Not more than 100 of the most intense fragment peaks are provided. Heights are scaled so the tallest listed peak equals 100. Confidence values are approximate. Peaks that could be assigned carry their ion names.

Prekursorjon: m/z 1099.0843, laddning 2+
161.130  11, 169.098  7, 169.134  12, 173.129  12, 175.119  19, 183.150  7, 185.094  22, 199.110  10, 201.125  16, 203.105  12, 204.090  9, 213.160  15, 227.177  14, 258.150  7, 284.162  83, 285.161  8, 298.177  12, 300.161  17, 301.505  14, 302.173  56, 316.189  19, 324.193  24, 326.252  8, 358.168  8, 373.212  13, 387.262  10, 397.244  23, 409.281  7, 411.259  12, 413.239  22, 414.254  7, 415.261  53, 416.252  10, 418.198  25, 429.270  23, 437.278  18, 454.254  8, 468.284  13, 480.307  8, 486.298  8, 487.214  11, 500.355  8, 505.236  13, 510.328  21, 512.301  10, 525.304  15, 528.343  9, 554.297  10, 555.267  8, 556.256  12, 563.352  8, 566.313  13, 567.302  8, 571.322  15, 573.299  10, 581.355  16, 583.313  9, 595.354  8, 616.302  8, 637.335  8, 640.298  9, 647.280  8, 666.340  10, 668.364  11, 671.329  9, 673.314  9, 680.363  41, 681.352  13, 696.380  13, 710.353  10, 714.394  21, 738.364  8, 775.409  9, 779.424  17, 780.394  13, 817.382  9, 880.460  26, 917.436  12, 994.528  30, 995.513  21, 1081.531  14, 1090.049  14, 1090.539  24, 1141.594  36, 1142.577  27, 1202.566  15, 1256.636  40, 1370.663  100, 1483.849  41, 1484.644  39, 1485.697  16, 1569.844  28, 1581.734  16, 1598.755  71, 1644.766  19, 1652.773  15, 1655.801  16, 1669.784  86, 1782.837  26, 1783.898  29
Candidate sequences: none found
Observed mass: 2196.154 Da

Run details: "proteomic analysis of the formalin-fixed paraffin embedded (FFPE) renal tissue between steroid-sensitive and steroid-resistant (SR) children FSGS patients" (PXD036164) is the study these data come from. Source species: Homo sapiens. Sample conditions: material: kidney biopsy, formalin-fixed paraffin-embedded; clinical group: focal segmental glomerulosclerosis (children). Proteins were cut into peptides with trypsin. Spectra were acquired by HCD fragmentation; the instrument was Q Exactive HF.